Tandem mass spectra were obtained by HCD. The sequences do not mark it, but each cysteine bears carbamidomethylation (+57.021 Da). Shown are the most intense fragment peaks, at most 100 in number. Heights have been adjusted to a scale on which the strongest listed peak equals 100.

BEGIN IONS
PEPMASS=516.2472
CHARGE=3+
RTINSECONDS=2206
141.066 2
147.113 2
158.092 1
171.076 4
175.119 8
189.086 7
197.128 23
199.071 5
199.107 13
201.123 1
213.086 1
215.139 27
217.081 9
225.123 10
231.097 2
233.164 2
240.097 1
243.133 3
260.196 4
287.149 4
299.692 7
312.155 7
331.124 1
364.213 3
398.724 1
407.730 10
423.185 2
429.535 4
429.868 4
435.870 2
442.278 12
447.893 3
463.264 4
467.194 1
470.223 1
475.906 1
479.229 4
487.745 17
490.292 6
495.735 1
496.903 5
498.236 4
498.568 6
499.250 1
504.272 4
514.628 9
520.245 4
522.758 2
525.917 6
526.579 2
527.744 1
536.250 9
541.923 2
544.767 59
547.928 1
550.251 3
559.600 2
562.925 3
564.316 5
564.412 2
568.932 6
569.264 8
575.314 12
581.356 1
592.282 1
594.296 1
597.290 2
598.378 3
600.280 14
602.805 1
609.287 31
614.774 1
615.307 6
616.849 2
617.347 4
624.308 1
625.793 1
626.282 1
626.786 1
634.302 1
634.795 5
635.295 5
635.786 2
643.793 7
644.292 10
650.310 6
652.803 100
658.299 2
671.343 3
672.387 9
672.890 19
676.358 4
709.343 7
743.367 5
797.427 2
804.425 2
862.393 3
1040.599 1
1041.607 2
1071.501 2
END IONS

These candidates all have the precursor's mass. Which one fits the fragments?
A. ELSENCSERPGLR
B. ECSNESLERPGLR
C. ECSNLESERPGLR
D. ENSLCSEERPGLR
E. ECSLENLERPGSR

A

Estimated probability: 0.99
Peak annotations: 158.092 y1-NH3, 175.119 y1, 189.086 internal SE-CO, 199.071 internal SE-H2O, 201.123 internal LS, 215.139 a2, 217.081 internal SE, 225.123 b2-H2O, 243.133 b2, 299.692 y5²⁺, 312.155 b3-H2O, 331.124 internal SEN, 364.213 y6²⁺, 398.724 y7-H2O²⁺, 407.730 y7²⁺, 442.278 y4, 479.229 y8-NH3²⁺, 487.745 y8²⁺, 536.250 y9-NH3²⁺, 544.767 y9²⁺, 581.356 y5-NH3, 598.378 y5, 600.280 y10-H2O²⁺, 609.287 y10²⁺, 643.793 y11-H2O²⁺, 644.292 y11-NH3²⁺, 652.803 y11²⁺, 709.343 y12²⁺, 797.427 y7-NH3, 1071.501 y9-NH3